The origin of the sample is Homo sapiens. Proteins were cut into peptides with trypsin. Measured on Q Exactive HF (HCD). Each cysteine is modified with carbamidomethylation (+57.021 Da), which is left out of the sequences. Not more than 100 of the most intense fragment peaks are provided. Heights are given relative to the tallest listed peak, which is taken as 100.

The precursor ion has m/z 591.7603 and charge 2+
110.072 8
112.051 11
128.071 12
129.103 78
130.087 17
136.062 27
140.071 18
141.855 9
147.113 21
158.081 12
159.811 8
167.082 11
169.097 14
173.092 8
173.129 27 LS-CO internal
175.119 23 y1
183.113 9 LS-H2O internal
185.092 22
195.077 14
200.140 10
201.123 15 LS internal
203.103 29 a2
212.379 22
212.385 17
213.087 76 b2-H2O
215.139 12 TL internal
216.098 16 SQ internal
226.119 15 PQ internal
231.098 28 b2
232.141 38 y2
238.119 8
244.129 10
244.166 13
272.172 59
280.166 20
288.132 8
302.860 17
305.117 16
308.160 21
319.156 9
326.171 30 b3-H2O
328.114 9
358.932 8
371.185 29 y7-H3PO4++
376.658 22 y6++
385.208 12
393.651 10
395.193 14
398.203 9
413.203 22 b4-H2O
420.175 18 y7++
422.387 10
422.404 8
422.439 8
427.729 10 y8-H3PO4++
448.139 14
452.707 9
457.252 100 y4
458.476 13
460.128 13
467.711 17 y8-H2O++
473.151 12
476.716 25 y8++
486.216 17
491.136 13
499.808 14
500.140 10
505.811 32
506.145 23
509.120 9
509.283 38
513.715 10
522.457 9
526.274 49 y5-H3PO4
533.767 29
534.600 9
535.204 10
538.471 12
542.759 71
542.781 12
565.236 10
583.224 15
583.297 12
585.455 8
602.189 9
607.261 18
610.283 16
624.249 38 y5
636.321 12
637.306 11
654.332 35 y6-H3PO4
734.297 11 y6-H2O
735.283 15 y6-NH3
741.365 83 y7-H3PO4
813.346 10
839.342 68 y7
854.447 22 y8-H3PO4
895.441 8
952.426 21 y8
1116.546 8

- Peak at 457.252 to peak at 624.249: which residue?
  The residue matching the gap of 166.997 is serine (S) with phosphorylation, residue mass 166.998.

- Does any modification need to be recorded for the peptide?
  Yes. Modification(s): phosphorylation on S6.

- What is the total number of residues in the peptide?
  10 residues in total.

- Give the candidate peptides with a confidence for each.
  ETLSQS(ph)PQGR, probability 99%

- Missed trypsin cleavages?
  None were missed.